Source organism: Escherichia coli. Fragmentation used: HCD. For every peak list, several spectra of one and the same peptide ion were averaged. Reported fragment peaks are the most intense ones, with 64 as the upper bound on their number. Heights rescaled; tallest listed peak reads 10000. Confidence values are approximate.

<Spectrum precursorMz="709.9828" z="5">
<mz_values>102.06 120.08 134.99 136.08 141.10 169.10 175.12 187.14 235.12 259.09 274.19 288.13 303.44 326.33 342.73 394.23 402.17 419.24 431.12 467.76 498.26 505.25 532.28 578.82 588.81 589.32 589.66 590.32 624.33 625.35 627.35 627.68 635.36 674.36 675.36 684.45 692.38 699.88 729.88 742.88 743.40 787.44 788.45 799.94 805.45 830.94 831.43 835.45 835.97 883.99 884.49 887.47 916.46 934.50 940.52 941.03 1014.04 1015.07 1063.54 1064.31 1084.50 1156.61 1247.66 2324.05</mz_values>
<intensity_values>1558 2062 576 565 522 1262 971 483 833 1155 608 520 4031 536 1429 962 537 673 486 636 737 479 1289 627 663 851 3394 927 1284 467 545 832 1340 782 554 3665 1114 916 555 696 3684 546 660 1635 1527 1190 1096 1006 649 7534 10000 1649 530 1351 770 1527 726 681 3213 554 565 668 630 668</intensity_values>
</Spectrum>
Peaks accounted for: 175.12 = y1 +R, 684.45 = y6, 342.73 = y6++, 1156.61 = y10, 578.82 = y10++, 635.36 = y11++ +I, 699.88 = y12++ +E, 743.40 = y13++ +S, 799.94 = y14++ +I, 835.45 = y15++ +A, 883.99 = y16++ +P, 589.66 = y16+++, 940.52 = y17++ +L, 627.35 = y17+++, 1014.04 = y18++ +F, 235.12 = b2 +HP, 419.24 = b4 +LA, 692.38 = b7 +VSS, 805.45 = b8 +L, 934.50 = b9 +E, 467.76 = b9++, 1063.54 = b10 +E, 532.28 = b10++, 588.81 = b11++ +L, 1247.66 = b12 +A, 624.33 = b12++, 674.36 = b7-H2O, 787.44 = b8-H2O, 394.23 = b8-H2O++, 141.10 = internal PA-CO, 169.10 = internal PA, 259.09 = internal EE, 498.26 = internal PAISE, 102.06 = imm E, 120.08 = imm F, 589.32 = b11++ 13C, 627.68 = y17+++ 13C, 675.36 = b7-H2O 13C, 884.49 = y16++ 13C, 941.03 = y17++ 13C
Top hit: HPLAVSSLEELANGTFLPAISEIDELDPKGVKR, probability 99%
PTMs: none; Cleavages seen: 19 of 32; Stretches of unproven order: H1-P2, L3-A4, V5-S7, N13-T15, D24-D27, P28-K32